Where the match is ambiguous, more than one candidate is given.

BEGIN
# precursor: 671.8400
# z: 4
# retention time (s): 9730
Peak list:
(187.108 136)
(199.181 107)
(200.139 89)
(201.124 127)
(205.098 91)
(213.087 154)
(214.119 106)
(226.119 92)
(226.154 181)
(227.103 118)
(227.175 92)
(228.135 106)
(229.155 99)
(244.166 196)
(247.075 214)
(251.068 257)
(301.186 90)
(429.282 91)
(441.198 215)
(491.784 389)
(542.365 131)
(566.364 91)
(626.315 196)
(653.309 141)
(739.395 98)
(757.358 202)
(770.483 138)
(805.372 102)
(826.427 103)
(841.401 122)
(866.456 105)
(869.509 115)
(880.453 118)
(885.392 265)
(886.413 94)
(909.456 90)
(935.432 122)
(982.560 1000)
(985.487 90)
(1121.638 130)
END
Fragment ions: 226.154 = y2-H2O | 244.166 = y2 | 301.186 = y3 | 429.282 = y4 | 441.198 = PDLD internal | 491.784 = y9++ | 542.365 = y5 | 626.315 = PKVEGD internal | 770.483 = y7 | 982.560 = y9
What it could be:
- GDMDVSLPKVEGDMQVPDLDIKGPK isolated at M+1 [fairly confident]
Elemental formula: C115H191N29O40S2
Calculated monoisotopic mass: 2682.3245 Da
Explained intensity: 41%
Backbone bonds with an ion: 6 of 24
Precursor neutral mass: 2683.331 Da (M+1 peak)

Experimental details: The sample is from Homo sapiens. Experimental condition: material: colon mucosa biopsy (sigmoid); clinical group: ulcerative colitis (non-inflamed tissue); method: nanoLC C18, Q Exactive Plus, positive DDA, label-free. Enzyme: trypsin. Fragmented using HCD.